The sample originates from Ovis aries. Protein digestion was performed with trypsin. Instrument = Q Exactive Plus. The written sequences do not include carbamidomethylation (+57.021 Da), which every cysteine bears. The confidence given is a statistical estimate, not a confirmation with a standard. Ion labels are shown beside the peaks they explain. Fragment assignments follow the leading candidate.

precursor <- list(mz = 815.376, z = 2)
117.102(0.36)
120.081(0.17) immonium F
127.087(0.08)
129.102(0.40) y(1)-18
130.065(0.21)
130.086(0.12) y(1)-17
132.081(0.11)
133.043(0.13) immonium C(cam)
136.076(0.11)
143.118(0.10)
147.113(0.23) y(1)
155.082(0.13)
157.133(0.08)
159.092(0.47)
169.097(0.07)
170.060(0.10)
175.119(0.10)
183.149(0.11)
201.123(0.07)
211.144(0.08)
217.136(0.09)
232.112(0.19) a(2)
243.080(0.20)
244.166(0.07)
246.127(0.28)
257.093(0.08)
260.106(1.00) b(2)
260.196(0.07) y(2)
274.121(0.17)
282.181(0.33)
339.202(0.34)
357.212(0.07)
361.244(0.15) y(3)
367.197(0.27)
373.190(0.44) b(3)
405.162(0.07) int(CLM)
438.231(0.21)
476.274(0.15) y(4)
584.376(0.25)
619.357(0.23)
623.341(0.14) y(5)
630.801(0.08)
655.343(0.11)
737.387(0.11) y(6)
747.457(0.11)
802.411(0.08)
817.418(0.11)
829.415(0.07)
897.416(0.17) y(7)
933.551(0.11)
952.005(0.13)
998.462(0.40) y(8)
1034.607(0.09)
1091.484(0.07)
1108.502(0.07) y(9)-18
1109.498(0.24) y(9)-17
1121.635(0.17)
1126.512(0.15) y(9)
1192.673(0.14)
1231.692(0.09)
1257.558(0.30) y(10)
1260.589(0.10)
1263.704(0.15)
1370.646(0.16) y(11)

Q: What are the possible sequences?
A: {"VCLMQTCNFDTLK": "99%"}